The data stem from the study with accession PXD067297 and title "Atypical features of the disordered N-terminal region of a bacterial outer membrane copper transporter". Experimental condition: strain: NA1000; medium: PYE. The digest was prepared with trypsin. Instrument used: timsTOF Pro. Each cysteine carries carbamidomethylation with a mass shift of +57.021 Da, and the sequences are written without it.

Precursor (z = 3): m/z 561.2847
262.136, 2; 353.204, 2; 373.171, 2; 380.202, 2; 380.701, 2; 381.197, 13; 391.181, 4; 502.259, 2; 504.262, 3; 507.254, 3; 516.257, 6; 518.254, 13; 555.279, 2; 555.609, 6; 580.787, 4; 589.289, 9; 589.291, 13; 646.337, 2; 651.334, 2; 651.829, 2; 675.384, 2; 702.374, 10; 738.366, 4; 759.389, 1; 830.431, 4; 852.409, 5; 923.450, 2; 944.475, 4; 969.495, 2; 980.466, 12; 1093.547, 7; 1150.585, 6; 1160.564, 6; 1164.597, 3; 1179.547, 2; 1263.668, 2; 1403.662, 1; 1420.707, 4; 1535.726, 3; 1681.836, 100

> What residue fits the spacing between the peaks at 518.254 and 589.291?
The gap amounts to 71.037; the matching residue is alanine (A) at residue mass 71.037.

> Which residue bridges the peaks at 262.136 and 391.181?
Subtraction gives 129.045, which matches the residue mass of glutamate (E) (129.043).

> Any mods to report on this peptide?
No modification to report.

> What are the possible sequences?
RSHHALGANSFIEDK
Est. probability: 99%
Runners-up: none

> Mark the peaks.
y2 +DK (262.136) | y3 +E (391.181) | y4 +I (504.262) | y5 +F (651.334) | y6 +S (738.366) | y7 +N (852.409) | y8 +A (923.450) | y9 +G (980.466) | y10 +L (1093.547) | y11 +A (1164.597) | b3 +RSH (381.197) | b4 +H (518.254) | b5 +A (589.291) | b6 +L (702.374) | b7 +G (759.389) | b7(2+) (380.202) | b8 +A (830.431) | b9 +N (944.475) | b10(2+) +S (516.257) | b12(2+) +FI (646.337) | b13 +E (1420.707) | b14 +D (1535.726) | y3-H2O (373.171) | b10-H2O(2+) (507.254) | b11-H2O (1160.564) | b11-H2O(2+) (580.787) | b13-NH3 (1403.662) | a3 (353.204) | precursor-H2O(3+) (555.279) | precursor-NH3(3+) (555.609) | precursor (1681.836)

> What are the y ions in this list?
y2, y3, y4, y5, y6, y7, y8, y9, y10 and y11.

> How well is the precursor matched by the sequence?
The computed m/z is 561.2850; the error is therefore -0.6 ppm.

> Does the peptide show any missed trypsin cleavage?
1: after R1.

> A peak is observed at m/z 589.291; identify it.
Ion: b5. m/z: 589.291. Corresponds to the first 5 residues (RSHHA), charge 1+.